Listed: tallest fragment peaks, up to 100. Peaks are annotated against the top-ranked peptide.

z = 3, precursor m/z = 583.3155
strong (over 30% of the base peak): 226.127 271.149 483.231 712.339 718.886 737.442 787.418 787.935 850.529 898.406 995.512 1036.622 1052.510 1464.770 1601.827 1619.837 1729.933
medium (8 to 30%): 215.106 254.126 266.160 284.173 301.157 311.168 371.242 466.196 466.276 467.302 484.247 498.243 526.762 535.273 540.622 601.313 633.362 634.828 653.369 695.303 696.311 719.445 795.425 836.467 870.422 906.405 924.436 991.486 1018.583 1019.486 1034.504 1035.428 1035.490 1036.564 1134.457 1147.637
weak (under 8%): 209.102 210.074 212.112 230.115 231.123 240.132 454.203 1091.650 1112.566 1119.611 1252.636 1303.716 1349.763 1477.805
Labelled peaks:
  284.173 y2
  737.442 y6
  850.529 y7
  1036.622 y8
  633.362 y10(2+)
  1477.805 y12
  271.149 b2
  483.231 b4
  712.339 b6
  898.406 b7
  1112.566 b9
  634.828 b10(2+)
  1464.770 b12
  1601.827 b13
  266.160 y2-H2O
  719.445 y6-H2O
  1018.583 y8-H2O
  1147.637 y9-NH3
  787.418 y13-H2O(2+)
  254.126 b2-NH3
  466.196 b4-NH3
  695.303 b6-NH3
  870.422 a7
  230.115 TQ internal
  371.242 ITR internal
Peptide call: RNPDTQWITRPVHK, 0.99
Theoretical neutral mass: 1746.9278 Da
Intensity explained: 48%
Backbone bonds with an ion: 9 of 13
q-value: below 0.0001
Order not shown by the fragments: R1-N2, P3-D4, T5-Q6, P11-V12

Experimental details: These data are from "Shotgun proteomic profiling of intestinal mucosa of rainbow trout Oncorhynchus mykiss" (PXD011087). Material from Oncorhynchus mykiss was analysed. Sample details: material: posterior intestinal mucosa; treatment: Yersinia ruckeri biotype 2 (A7959-11) bath exposure; time: 3 days post exposure; extract: FASP tryptic digest. Proteins were proteolysed with trypsin. Acquisition was done on TripleTOF 5600.